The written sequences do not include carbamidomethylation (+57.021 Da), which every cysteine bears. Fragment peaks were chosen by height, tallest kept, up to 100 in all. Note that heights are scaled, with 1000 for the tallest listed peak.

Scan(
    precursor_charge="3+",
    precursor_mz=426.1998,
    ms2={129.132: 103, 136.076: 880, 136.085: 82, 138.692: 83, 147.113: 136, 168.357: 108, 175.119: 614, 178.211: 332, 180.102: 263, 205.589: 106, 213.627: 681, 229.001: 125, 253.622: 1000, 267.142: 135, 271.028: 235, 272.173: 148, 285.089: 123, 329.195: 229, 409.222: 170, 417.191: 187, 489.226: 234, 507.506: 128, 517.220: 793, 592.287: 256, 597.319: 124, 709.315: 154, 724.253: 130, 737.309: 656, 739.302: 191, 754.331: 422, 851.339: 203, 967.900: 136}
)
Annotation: Imm-Y (136.076) | y1 (175.119) | y4 2+ (213.627) | y2 (272.173) | y3 (329.195) | y4-NH3 (409.222) | a5 (489.226) | b5 (517.220) | y6 (597.319) | a7 (709.315) | b7 (737.309) | b8 (851.339)
Sequence: GRDGMYGNPGPR
How sure: 99%
Alternative assignments: none
PTMs: none | Explained intensity: 53% | Bond coverage: 7 of 11 | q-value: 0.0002 | Taxon: Trichoplusia ni | Precursor neutral mass: 1275.578 Da | Order taken from the database: G1-M5

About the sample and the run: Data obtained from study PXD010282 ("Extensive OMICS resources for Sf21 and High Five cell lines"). Species in the dataset: Spodoptera frugiperda and Trichoplusia ni. Recorded for this sample: strain: High Five; material: cells; extract: tryptic peptides, high pH reversed-phase prefractionated; method: MaxQuant Andromeda peak list, HCD FTMS. The sample was digested using trypsin. Multiply charged fragments may be listed at their singly charged m/z, since the data were charge-deconvoluted.